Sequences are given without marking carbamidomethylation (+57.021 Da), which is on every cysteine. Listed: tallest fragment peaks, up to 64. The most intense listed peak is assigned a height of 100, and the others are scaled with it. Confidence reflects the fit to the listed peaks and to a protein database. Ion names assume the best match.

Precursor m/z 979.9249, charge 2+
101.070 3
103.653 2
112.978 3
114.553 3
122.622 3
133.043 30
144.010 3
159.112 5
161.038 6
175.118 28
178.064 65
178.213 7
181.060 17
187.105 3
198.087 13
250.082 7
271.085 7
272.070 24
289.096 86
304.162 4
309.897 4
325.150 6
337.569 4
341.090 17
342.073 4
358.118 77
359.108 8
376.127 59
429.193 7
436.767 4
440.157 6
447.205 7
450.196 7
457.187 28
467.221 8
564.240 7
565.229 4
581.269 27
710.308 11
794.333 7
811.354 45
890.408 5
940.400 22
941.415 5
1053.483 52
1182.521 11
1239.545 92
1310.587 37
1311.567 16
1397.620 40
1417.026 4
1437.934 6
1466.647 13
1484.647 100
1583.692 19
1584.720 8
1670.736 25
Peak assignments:
y1	175.118
y2	304.162
y3	467.221
y4	581.269
y5	710.308
y6	811.354
y7	940.400
y8	1053.483
y9	1182.521
y10	1239.545
y11	1310.587
y12	1397.620
y13	1484.647
y14	1583.692
y15	1670.736
b2	289.096
b3	376.127
y3-NH3	450.196
y4-NH3	564.240
y6-NH3	794.333
y13-H2O	1466.647
b2-H2O	271.085
b2-NH3	272.070
b3-H2O	358.118
b4-H2O	457.187
a1	133.043
int(SV-CO)	159.112
int(SV)	187.105
int(GELE)	429.193
immonium Q	101.070
Candidates, best first:
1. CQSVSSAGELETENYER	0.99
Modified residues: only the fixed ones; Chemical formula: C78H123N23O34S; Mass error: +1.5 ppm; Matched intensity: 79%; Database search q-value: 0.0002; Observed mass: 1957.835 Da

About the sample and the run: Cell lysates digested, peptides fractionated into many fractions (possibly stable isotope labelled), analysed by LC-MS/MS on an Orbitrap Fusion Lumos; reanalysed with MaxQuant. Enzyme: trypsin. MS used: Orbitrap Fusion Lumos.